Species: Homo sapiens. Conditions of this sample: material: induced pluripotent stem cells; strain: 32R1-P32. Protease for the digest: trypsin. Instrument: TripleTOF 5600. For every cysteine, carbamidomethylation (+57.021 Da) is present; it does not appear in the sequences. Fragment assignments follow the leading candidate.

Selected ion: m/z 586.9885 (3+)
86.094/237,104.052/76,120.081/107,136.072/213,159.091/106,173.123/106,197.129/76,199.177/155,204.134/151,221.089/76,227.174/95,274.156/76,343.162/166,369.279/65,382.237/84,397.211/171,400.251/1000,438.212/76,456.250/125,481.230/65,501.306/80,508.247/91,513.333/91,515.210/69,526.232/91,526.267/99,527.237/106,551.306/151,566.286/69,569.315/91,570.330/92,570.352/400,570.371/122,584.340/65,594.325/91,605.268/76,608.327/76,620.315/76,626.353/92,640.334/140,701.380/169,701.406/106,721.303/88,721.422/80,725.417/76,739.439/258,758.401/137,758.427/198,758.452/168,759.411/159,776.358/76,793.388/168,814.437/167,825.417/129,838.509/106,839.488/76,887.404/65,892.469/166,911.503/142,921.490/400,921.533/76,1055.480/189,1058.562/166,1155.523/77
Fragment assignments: 204.134 (y2); 400.251 (y4); 513.333 (y5); 570.352 (y6); 701.406 (y7); 758.427 (y8); 921.490 (y9); 227.174 (b2); 739.439 (b8); 838.509 (b9); 758.401 (y16-NH3²⁺); 814.437 (y17-H2O²⁺); 721.422 (b8-H2O); 199.177 (a2); 197.129 (internal PV); 343.162 (internal GLGD); 86.094 (immonium L/I); 104.052 (immonium M)
Candidates:
1) ILGLGDLGVYGMGIPVGK | 90%
Mods: none
Calculated mass: 1757.9750 Da
Protein: NAD-dependent malic enzyme, mitochondrial (ME2, P23368)
Neutral mass: 1757.944 Da
Residues whose order the peaks leave open: G3-G8, P15-V16, G17-K18